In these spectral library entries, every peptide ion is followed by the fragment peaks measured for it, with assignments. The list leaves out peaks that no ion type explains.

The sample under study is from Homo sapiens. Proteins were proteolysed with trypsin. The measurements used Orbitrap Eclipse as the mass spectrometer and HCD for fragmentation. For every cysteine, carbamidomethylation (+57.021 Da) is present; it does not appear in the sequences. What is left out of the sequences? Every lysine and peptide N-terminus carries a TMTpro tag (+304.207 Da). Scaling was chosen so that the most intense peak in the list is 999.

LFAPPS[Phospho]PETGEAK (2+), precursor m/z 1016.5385
305.214 281 tag ion
362.110 68 int. PPS[Phospho]
390.303 330 a(1)
418.298 686 b(1)
451.319 266 y(1)
522.356 228 y(2)
537.372 155 a(2)
552.795 108 y(8)-H3PO4++
565.366 831 b(2)
588.205 39 int. PPS[Phospho]PE
608.408 183 a(3)
636.403 999 b(3)
649.847 120 y(10)-H3PO4++
651.398 64 y(3)
698.837 81 y(10)++
708.420 161 y(4)
733.455 60 b(4)
809.467 228 y(5)
899.529 113 b(6)-H3PO4
967.546 193 precursor-H3PO4++
1035.561 406 y(7)
1104.582 487 y(8)-H3PO4
1201.633 155 y(9)-H3PO4
1298.687 268 y(10)-H3PO4
1369.724 87 y(11)-H3PO4
1396.663 60 y(10)
Confidence: confident

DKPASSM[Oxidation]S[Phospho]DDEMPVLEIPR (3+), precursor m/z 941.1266
169.133 166 int. PV-CO
175.118 317 y(1)
197.128 165 int. PV
255.144 454 y(2)-NH3
272.171 842 y(2)
305.214 357 tag ion
310.212 190 int. PVL
385.255 795 y(3)
392.246 136 a(1)
420.241 935 b(1)
426.775 267 b(2)++
439.254 378 int. PVLE
510.820 355 b(4)++
514.297 198 y(4)
554.336 177 b(5)++
597.852 304 b(6)++
627.381 309 y(5)
823.501 999 y(7)
852.542 208 b(2)
885.427 157 b(11)-H3PO4++
885.929 207 b(11)-H3PO4++ isotope
950.950 129 b(12)-H3PO4++
954.541 495 y(8)
1065.572 208 y(9)-H2O
1083.583 688 y(9)
1198.610 522 y(10)
1199.613 568 y(10) isotope
1313.635 179 y(11)
1382.657 153 y(12)-H3PO4
1383.662 226 y(12)-H3PO4 isotope
Confidence: probable

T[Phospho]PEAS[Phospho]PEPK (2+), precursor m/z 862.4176
305.214 174 tag ion
451.319 120 y(1)
486.228 47 b(1)
548.372 999 y(2)
614.345 61 b(3)-H3PO4
659.403 58 y(3)-H2O
685.383 41 b(4)-H3PO4
774.466 330 y(4)
843.488 73 y(5)-H3PO4
852.380 59 b(5)-H3PO4
914.524 128 y(6)-H3PO4
1140.618 279 y(8)-H3PO4
Confidence: probable